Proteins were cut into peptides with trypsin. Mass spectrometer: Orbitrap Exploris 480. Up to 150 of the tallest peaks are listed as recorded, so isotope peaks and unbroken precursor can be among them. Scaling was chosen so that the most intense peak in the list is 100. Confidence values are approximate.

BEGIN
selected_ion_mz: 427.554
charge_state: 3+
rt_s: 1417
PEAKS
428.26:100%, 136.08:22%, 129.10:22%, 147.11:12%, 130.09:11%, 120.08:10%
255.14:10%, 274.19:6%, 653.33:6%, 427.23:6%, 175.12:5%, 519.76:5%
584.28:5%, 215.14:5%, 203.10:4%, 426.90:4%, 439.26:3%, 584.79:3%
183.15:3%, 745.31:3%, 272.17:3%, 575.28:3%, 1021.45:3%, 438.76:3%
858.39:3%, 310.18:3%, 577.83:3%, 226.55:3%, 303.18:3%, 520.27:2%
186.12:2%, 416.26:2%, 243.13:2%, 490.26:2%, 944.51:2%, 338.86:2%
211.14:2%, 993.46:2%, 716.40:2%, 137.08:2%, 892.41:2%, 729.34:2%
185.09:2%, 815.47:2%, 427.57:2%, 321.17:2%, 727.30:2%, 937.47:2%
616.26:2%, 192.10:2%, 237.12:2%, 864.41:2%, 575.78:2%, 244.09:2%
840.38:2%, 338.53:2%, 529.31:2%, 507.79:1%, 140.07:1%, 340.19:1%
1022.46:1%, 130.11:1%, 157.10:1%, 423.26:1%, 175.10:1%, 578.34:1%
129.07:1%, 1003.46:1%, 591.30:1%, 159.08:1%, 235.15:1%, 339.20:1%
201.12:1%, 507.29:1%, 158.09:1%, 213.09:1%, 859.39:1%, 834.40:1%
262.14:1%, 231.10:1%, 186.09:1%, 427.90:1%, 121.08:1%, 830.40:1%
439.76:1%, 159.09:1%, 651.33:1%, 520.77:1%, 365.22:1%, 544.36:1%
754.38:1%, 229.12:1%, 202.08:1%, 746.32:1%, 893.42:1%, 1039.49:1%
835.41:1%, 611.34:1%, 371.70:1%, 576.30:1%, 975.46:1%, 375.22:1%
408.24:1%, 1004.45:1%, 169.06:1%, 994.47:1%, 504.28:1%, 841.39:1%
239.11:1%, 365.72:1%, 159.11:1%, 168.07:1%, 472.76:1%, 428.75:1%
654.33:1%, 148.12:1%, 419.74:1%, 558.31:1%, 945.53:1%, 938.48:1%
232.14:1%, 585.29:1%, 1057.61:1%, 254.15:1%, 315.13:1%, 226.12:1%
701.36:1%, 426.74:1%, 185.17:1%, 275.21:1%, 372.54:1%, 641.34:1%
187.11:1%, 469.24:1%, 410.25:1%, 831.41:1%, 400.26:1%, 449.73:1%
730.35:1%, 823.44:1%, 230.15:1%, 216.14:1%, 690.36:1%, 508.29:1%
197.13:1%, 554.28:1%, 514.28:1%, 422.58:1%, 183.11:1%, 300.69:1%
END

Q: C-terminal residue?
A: Lysine [K].

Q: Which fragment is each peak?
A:
* 129.10 = y1-18
* 130.09 = y1-17
* 130.11 = y1-18+i
* 136.08 = imm Y
* 137.08 = imm Y+i
* 147.11 = y1
* 148.12 = y1+i
* 215.14 = a2
* 216.14 = a2+i
* 243.13 = b2
* 310.18 = y2
* 423.26 = y3
* 469.24 = y7^2
* 519.76 = y8^2
* 520.27 = y8^2+i
* 520.77 = y8^2+2i
* 575.28 = y9-18^2
* 575.78 = y9-18^2+i
* 584.28 = y9^2
* 584.79 = y9^2+i
* 585.29 = y9^2+2i
* 823.44 = y6
* 830.40 = a7
* 831.41 = a7+i
* 840.38 = b7-18
* 841.39 = b7-18+i
* 858.39 = b7
* 859.39 = b7+i
* 937.47 = y7
* 938.48 = y7+i

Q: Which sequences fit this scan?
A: IETNERDLYK (near certain)
Likely interfering peptide: KPLEVGDKLAGR (3+), giving y2 232.14, y3 303.18, y4 416.26, y5 544.36, y7 716.40, y8 815.47, y9 944.51